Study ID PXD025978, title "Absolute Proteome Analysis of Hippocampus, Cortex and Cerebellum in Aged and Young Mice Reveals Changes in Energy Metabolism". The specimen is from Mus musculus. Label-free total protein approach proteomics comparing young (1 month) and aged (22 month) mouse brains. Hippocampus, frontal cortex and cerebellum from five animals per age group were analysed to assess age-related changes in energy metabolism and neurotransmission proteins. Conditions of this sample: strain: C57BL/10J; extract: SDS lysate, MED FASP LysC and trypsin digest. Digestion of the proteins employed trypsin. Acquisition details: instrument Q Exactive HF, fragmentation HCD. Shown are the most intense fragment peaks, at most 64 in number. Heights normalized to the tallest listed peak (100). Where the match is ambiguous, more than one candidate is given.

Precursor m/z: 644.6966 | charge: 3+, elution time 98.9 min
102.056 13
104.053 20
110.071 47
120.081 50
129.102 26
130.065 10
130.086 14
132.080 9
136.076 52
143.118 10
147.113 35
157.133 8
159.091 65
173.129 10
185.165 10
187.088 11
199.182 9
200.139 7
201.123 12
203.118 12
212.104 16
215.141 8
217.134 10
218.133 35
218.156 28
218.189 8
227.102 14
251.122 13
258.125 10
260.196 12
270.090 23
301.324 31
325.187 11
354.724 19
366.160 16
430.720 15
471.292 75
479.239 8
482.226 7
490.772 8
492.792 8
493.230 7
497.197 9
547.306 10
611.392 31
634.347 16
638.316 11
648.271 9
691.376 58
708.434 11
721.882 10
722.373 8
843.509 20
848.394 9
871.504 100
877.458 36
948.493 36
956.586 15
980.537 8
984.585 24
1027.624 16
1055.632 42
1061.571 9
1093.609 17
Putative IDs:
- LRIVEPYIAWGYPNLK, probability 99%
Theoretical neutral mass: 1931.0669 Da
Error: +0.6 ppm
Intensity explained: 61%
Neutral mass: 1931.068 Da
Peptide ends: one end was not made by the enzyme
Stretches of unproven order: L1-E5, P13-N14
Identified fragments: imm(E) = 102.06; y1-H2O = 129.10; y1-NH3 = 130.09; imm(Y) = 136.08; y1 = 147.11; imm(W) = 159.09; internal PN = 212.10; internal EP = 227.10; internal AW = 258.13; y2 = 260.20; internal PNL = 325.19; b6^2 = 354.72; y7-NH3^2 = 430.72; y4 = 471.29; b8^2 = 492.79; b5 = 611.39; y5 = 634.35; y6 = 691.38; b6 = 708.43; a7 = 843.51; b7 = 871.50; y7 = 877.46; y8 = 948.49; a8 = 956.59; b8 = 984.59; a9 = 1027.62; b9 = 1055.63; y9 = 1061.57